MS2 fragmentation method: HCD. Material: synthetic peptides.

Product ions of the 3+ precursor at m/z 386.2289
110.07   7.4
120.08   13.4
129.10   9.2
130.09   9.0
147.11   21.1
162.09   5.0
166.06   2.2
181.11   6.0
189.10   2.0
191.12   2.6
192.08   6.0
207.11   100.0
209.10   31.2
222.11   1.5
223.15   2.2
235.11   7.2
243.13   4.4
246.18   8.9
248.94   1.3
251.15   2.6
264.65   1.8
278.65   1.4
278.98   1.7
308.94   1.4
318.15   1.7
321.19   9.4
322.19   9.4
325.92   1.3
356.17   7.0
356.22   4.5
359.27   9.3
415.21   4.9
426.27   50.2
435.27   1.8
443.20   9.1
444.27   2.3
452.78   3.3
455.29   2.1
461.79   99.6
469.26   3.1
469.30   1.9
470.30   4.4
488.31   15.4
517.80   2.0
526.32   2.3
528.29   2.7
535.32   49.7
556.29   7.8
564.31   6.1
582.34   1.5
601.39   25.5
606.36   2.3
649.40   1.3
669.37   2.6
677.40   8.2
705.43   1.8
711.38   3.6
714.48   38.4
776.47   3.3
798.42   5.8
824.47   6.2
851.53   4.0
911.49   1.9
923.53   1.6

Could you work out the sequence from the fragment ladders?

Since the precursor at m/z 386.2289 has charge 3+, its neutral mass is 1155.665 Da.

From the C-terminus, the y series, with water plus one proton (19.018) as its origin:
y1 147.11: +128.09 = K
y2 246.18: +99.07 = V
y3 359.27: +113.09 = L/I
y4 488.31: +129.04 = E
y5 601.39: +113.08 = L/I
y6 714.48: +113.09 = L/I
y7 851.53: +137.05 = H
The gap from the last y ion to the whole peptide (MH+) is 305.14, which corresponds to residues left unassigned

b series, N-terminal residue first, counted from a proton (1.007):
b2 235.11: +234.10 = a gap consistent with A + Y, or F + S, or H + P
b4 443.20: +208.09 = a gap consistent with A + H
b5 556.29: +113.09 = L/I
b6 669.37: +113.08 = L/I
b7 798.42: +129.05 = E
b8 911.49: +113.07 = L/I
Gap from the last b ion to MH+ - H2O: 227.17 = a gap consistent with K + V

Joining the ladders at b 235.11 and y 851.53: 71.04 = A

Putting the steps together: (234.10 Da)AHLLELVK. This is not a full sequence. Leu and Ile weigh the same, so both are written L.

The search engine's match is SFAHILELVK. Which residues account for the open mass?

234.10: SF, 234.100 by calculation
Calculated mass 1155.665 Da; observed 1155.665 Da.

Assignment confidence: 99%
Peak assignments: [(110.07, "Imm-H"), (120.08, "Imm-F"), (129.10, "y1-H2O+"), (130.09, "y1-NH3+"), (147.11, "y1+"), (181.11, "internal AH-CO"), (207.11, "a2+"), (209.10, "internal AH"), (222.11, "b4++"), (223.15, "internal HI-CO"), (235.11, "b2+"), (243.13, "internal LE"), (246.18, "y2+"), (251.15, "internal HI"), (278.65, "b5++"), (322.19, "internal AHI"), (356.17, "internal FAH"), (356.22, "internal ILE"), (359.27, "y3+"), (415.21, "a4+"), (426.27, "y7++"), (435.27, "internal AHIL"), (443.20, "b4+"), (452.78, "y8-H2O++"), (455.29, "internal LELV"), (461.79, "y8++"), (469.26, "internal FAHI"), (469.30, "internal ILEL"), (470.30, "y4-H2O+"), (488.31, "y4+"), (526.32, "y9-H2O++"), (528.29, "a5+"), (535.32, "y9++"), (556.29, "b5+"), (601.39, "y5+"), (669.37, "b6+"), (714.48, "y6+"), (798.42, "b7+"), (851.53, "y7+"), (911.49, "b8+")]